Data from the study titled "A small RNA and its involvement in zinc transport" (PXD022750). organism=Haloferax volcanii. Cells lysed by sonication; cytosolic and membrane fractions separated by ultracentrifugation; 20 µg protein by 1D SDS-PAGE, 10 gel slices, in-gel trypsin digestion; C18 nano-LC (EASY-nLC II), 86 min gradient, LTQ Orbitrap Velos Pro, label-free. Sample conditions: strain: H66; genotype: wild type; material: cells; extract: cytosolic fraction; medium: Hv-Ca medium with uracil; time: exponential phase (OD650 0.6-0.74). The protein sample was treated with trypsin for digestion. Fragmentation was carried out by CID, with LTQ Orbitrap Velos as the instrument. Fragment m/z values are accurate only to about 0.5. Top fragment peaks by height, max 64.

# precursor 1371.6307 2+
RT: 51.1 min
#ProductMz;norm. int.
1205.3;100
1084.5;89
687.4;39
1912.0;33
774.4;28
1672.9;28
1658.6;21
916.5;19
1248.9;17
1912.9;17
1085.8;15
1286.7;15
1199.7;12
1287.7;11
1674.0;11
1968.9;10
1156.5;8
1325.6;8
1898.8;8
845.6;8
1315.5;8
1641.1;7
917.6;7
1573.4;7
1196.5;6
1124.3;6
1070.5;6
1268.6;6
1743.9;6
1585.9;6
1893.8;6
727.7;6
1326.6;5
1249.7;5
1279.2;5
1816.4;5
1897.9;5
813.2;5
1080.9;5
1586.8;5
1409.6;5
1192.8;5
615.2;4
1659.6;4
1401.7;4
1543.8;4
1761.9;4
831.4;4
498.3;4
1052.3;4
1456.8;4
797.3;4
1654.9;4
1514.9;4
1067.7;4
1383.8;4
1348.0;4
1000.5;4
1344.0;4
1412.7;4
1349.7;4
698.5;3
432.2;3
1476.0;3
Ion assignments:
- y4, 432.2
- y7, 687.4
- y8, 774.4
- y9, 845.6
- y10, 916.5
- y12, 1084.5
- y13, 1199.7
- y14, 1286.7
- y15, 1401.7
- y16, 1514.9
- y17, 1585.9
- y18, 1672.9
- y19, 1743.9
- y21, 1912.0
- y25^2, 1156.5
- y26^2, 1205.3
- y27^2, 1248.9
- b6, 615.2
- b8, 831.4
- b11, 1070.5
- b15, 1456.8
- b16, 1543.8
- b17, 1658.6
- b20, 1897.9
- b21, 1968.9
- y14-H2O, 1268.6
- y15-H2O, 1383.8
- y18-H2O, 1654.9
- y10 13C, 917.6
- y14 13C, 1287.7
- y17 13C, 1586.8
- b17 13C, 1659.6
- y18 13C, 1674.0
- y21 13C, 1912.9
Sequences that fit: {"MDSPPSTDPAASALDSDPAAASPSASGLR": "99%"}
Precursor error: +0.7 ppm | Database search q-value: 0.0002 | Order taken from the database: M1-D2, P5-S6, T7-D8, P9-A10, P18-A19, P23-A25, S26-R29